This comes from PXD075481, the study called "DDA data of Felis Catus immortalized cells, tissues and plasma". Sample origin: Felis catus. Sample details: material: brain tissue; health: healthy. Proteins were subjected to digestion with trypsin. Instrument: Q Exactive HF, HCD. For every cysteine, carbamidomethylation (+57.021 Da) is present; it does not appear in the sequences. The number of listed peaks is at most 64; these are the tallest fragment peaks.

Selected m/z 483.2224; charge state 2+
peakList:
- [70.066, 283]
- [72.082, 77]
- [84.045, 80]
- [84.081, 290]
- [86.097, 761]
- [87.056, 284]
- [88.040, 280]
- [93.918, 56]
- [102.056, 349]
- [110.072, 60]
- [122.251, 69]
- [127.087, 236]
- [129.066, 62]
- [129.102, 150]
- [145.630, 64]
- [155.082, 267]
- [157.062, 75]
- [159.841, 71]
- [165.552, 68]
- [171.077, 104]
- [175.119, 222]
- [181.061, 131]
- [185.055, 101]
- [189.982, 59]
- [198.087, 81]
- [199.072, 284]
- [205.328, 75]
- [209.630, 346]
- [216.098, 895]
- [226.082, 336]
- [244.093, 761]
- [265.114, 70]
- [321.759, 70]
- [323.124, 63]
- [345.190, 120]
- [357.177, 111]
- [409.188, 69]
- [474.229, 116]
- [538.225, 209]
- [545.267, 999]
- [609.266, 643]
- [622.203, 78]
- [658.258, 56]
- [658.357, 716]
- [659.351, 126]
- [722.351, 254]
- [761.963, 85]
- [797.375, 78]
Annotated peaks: 545.267 [y5-64] | 216.098 [a2] | 86.097 [imm. L/I] | 244.093 [b2] | 658.357 [y6-64] | 609.266 [y5] | 102.056 [imm. E] | 226.082 [b2-18] | 87.056 [a1] | 722.351 [y6] | 175.119 [y1] | 538.225 [y4] | 345.190 [y3-64] | 474.229 [y4-64] | 357.177 [b3] | 84.045 [imm. E-18] | 409.188 [y3]
Call: NEIAEM(ox)SR - confident
Mods: oxidation on M6 | Monoisotopic mass: 964.4284 Da | Precursor mass error: +1.9 ppm | Share of listed intensity explained: 64% | Cleavages seen: 5 of 7 | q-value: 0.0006 | Source protein: Keratin, type II cytoskeletal 7 (KRT7, A0ABI8AL73) | Measured neutral mass: 964.430 Da | Residues whose order the peaks leave open: N1-E2, M6-S7